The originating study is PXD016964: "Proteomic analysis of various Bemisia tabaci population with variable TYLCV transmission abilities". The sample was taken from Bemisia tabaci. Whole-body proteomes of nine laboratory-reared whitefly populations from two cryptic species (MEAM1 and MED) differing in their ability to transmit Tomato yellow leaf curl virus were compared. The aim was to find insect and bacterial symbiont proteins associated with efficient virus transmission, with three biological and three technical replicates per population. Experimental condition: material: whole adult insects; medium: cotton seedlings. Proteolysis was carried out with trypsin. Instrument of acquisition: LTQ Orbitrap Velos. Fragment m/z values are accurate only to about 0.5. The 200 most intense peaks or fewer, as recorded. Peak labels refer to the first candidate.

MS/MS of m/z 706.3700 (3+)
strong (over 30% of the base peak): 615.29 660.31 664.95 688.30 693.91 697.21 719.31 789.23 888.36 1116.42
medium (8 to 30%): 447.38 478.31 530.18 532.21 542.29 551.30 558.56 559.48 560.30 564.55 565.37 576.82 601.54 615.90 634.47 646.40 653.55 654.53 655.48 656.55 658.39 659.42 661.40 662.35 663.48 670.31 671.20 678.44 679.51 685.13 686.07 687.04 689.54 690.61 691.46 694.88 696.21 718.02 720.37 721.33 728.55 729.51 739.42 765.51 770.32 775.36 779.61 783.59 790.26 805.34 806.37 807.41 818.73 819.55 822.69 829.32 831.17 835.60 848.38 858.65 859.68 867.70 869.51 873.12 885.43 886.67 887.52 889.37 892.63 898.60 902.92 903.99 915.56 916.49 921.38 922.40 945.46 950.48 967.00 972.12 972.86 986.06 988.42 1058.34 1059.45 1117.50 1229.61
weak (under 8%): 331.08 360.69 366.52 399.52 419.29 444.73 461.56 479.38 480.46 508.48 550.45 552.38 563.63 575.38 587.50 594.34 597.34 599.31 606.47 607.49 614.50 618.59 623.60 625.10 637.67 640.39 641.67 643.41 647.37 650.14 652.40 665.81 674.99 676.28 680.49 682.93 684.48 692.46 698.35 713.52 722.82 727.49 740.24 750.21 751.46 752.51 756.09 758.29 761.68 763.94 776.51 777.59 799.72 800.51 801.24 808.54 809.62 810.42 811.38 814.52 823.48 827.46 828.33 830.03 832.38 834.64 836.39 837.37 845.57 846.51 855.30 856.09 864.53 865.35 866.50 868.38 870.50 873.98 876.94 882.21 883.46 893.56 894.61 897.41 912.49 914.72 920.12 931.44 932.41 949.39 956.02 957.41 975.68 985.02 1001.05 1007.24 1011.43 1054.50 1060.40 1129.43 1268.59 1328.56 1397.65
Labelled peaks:
530.18,b11(2+) or y10(2+)
532.21,a5
542.29,b5-H2O
560.30,b5
565.37,y11(2+)
615.29,b13(2+) or y12(2+)
660.31,y6
661.40,y6+i
664.95,b14(2+)
670.31,b6-H2O
687.04,y14(2+)
688.30,b6
789.23,y7
790.26,y7+i
885.43,y18(2+)
888.36,y8
921.38,b19(2+)
967.00,y19(2+)
986.06,b20(2+)
988.42,b10
1059.45,b11
1060.40,b11+i
1116.42,b12
1117.50,b12+i
1129.43,y11
1229.61,b13
Candidates:
1. IAYVLQGSGVAGIVEPESAEK: probable, 90%
Mods: none | Elemental formula: C94H153N23O32 | Calculated mass: 2116.1052 Da | Backbone bonds with an ion: 13 of 20 | From protein: 11S globulin seed storage protein 2-like protein (BEMITA_LOCUS11087, A0A7S5HFX6) | Residues: 106-126 | Taxon: Bemisia tabaci | Precursor neutral mass: 2116.088 Da